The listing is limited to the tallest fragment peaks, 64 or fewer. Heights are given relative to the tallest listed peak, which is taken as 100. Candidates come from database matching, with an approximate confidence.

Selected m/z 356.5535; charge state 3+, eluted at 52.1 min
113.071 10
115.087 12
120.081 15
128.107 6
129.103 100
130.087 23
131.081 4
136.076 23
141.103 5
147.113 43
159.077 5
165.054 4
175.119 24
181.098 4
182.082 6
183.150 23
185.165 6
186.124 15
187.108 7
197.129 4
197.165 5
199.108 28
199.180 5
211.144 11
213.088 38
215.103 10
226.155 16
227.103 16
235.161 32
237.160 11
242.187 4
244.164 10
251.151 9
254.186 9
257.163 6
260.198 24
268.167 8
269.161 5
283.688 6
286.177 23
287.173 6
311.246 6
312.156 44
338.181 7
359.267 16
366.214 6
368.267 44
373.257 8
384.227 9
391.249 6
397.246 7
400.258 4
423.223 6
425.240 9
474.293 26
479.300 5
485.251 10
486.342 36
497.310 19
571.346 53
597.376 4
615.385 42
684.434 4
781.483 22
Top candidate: TGKPLPDVLK (secure)
Monoisotopic mass: 1066.6386 Da | Precursor mass error: +0.0 ppm | Matched intensity: 46% | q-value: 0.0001 | Protein's organism: Bombyx mori | Observed mass: 1066.639 Da | Residues whose order the peaks leave open: T1-G2
Peak labels: y1 147.113 | y2 260.198 | y3 359.267 | y4 474.293 | y5 571.346 | y5^2 286.177 | y6 684.434 | y7 781.483 | y7^2 391.249 | b2 159.077 | b3 287.173 | b4 384.227 | b5 497.310 | y1-H2O 129.103 | y1-NH3 130.087 | y2-H2O 242.187 | b3-H2O 269.161 | b4-H2O 366.214 | b5-H2O 479.300 | a2 131.081 | internal-PDV 312.156 | internal-PLPD 423.223 | internal-LPDV 425.240

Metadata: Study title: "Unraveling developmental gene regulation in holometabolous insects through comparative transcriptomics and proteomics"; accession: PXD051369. This sample is of Bombyx mori origin. Conditions of this sample: material: whole animal; time: pupa, day 3 post-pupation; stage: pupa. Protein digestion was performed with trypsin. MS instrument: Orbitrap Exploris 480 | fragmentation: HCD.